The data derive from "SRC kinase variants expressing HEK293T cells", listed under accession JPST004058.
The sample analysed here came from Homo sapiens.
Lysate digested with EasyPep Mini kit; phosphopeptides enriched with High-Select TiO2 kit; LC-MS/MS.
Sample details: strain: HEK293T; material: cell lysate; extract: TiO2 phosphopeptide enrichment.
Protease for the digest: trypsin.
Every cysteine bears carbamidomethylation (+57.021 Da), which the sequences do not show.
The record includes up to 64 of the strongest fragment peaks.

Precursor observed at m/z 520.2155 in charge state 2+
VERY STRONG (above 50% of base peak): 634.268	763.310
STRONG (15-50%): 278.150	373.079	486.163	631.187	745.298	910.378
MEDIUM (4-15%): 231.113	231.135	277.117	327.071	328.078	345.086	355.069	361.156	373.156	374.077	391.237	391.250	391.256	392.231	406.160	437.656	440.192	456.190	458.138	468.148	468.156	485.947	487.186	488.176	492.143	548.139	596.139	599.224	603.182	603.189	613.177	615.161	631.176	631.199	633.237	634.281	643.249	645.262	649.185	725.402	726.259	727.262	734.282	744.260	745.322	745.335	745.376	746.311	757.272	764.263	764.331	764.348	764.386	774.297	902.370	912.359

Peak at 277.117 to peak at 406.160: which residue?
Measured gap 129.043 versus residue mass 129.043: a match to glutamate (E).

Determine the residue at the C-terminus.
Lysine, written K.

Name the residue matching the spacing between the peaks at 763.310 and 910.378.
For a gap of 147.068, the match is phenylalanine (F), with residue mass 147.068.

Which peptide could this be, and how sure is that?
#1 EFEY[Phospho]LMK (very strong, 99%)

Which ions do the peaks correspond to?
278.15 y2 +MK, 391.24 y3 +L, 634.27 y4 +Y[Phospho], 763.31 y5 +E, 910.38 y6 +F, 277.12 b2 +EF, 406.16 b3 +E, 649.19 b4 +Y[Phospho], 745.30 y5-H2O, 373.16 y5-H2O(2+), 631.18 b4-H2O, 744.26 b5-H2O, 345.09 int(EY[Phospho]-CO), 355.07 int(EY[Phospho]-H2O), 373.08 int(EY[Phospho]), 486.16 int(EY[Phospho]L)

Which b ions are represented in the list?
b2, b3 and b4.

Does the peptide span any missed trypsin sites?
No missed cleavages.

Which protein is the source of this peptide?
Forkhead box protein K2 (FOXK2, Q01167), residues 44 to 50.